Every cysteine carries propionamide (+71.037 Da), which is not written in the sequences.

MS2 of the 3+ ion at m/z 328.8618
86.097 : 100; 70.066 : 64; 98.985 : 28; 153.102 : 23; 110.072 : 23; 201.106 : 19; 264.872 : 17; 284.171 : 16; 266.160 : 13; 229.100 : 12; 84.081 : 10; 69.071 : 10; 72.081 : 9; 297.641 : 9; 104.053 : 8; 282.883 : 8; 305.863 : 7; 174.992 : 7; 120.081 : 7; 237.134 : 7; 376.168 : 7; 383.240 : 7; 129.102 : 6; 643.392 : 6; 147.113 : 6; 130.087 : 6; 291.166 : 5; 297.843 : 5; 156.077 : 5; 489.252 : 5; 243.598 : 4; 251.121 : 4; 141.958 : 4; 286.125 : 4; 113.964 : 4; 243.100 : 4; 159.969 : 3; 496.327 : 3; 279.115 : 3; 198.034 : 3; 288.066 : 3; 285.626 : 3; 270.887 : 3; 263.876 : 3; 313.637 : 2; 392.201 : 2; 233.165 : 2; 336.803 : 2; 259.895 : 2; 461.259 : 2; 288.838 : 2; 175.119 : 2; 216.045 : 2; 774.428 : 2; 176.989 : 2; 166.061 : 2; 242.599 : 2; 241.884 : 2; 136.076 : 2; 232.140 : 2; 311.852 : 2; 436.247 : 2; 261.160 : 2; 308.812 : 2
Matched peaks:
- 70.066: immonium P
- 72.081: immonium V
- 84.081: immonium K-NH3
- 86.097: immonium L/I
- 104.053: immonium M
- 110.072: immonium H
- 120.081: immonium F
- 129.102: y(1)-H2O
- 130.087: y(1)-NH3
- 147.113: y(1)
- 201.106: int PM-CO
- 229.100: int PM
- 233.165: int FI-CO
- 237.134: int VH
- 251.121: int MF-CO
- 261.160: int FI
- 266.160: y(2)-H2O
- 279.115: int MF
- 284.171: y(2)
- 291.166: y(7)(3+)
- 376.168: int PMF
- 383.240: y(3)
- 392.201: int MFI
- 436.247: y(7)(2+)
- 461.259: a(4)
- 489.252: b(4)
- 496.327: y(4)
- 643.392: y(5)
- 774.428: y(6)
Peptide candidates:
#1 IPMFIVHK [confident]
Mods: none
Monoisotopic mass: 983.5626 Da
Error: +0.9 ppm
Explained intensity: 66%
Backbone bonds with an ion: 7 of 7
Source protein: Prolyl endopeptidase (PREP, P48147)
Protein positions: 450-457

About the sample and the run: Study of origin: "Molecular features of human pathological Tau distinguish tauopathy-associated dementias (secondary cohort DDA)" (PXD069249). The origin of the sample is Homo sapiens. Sample details: material: brain tissue, Brodmann area 39; extract: sarkosyl-insoluble fraction; clinical group: corticobasal degeneration. Protein cleavage by trypsin. MS instrument: Q Exactive HF | fragmentation: HCD.